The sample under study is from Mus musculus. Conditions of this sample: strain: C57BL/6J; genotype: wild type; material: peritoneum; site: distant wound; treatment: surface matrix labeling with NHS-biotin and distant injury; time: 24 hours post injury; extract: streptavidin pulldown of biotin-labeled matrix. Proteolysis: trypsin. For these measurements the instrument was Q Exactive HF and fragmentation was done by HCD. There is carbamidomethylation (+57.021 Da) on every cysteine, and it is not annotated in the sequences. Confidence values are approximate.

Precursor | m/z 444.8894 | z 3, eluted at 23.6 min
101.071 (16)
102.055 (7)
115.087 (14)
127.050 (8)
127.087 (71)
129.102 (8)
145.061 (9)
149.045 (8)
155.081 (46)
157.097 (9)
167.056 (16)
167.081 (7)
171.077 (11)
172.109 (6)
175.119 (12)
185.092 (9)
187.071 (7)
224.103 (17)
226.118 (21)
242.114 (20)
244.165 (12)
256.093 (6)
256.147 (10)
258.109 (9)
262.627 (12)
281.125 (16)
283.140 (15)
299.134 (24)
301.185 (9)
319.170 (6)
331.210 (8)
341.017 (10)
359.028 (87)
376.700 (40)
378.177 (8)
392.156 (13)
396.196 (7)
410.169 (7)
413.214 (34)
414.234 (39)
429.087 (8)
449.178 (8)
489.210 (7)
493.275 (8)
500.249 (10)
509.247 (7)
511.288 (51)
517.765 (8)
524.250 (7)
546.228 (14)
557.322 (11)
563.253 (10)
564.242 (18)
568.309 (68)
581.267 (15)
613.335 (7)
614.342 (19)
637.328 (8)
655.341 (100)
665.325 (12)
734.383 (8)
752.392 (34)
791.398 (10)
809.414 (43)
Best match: GPSGPQGPSGPP[Oxidation]GPK - fairly high, 90%
Calculated mass: 1331.6470 Da
Error: -0.5 ppm
Intensity explained: 68%
Backbone bonds with an ion: 11 of 14
From protein: Collagen alpha-1(I) chain (Col1a1, P11087)
Organism: Mus musculus
Measured neutral mass: 1331.646 Da
What each peak is: y7 at 655.341 | a2 at 127.087 | y6 at 568.309 | y5 at 511.288 | b2 at 155.081 | y9 at 809.414 | y8²⁺ at 376.700 | y4 at 414.234 | y8 at 752.392 | b4 at 299.134 | PQ internal at 226.118 | b3 at 242.114 | b7-NH3 at 564.242 | b3-H2O at 224.103 | b4-H2O at 281.125 | imm. Q at 101.071 | b7 at 581.267 | GPQ internal at 283.140 | y2 at 244.165 | P[Oxidation]G internal at 171.077 | y9-H2O at 791.398 | b7-H2O at 563.253 | y5²⁺ at 256.147 | y3 at 301.185 | SG internal at 145.061 | PS-CO internal at 157.097 | PS internal at 185.092 | y7-H2O at 637.328 | y1-H2O at 129.102 | y8-H2O at 734.383 | b5-H2O at 378.177 | SG-H2O internal at 127.050 | y11²⁺ at 517.765 | b6 at 524.250 | PS-H2O internal at 167.081 | y7-H2O²⁺ at 319.170